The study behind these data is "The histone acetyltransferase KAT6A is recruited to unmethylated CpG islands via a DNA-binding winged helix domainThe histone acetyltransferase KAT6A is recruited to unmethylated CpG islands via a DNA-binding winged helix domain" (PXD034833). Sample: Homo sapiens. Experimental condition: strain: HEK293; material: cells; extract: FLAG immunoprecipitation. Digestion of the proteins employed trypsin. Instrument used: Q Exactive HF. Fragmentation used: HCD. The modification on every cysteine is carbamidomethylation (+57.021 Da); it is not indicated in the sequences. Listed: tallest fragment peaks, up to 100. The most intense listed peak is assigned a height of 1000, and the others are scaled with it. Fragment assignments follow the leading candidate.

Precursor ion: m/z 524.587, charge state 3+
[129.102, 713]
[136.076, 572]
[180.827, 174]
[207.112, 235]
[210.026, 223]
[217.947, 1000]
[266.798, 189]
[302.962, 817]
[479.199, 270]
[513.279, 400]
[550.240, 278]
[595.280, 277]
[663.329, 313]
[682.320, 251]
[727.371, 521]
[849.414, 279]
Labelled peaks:
- y4, 595.280
- y5 +S, 682.320
- b5, 513.279
- b7 +VD, 727.371
- imm(Y), 136.076
Proposed peptides:
  ARGEVVDYSEQYR, 90%
Calculated mass: 1570.7376 Da | Matched intensity: 31% | Protein: Histone acetyltransferase KAT6A (KAT6A, Q92794) | Protein positions: 426-438 | Protein's organism: Homo sapiens | Observed mass: 1570.739 Da | Residues the ladder does not order: A1-V5, V6-D7, E10-R13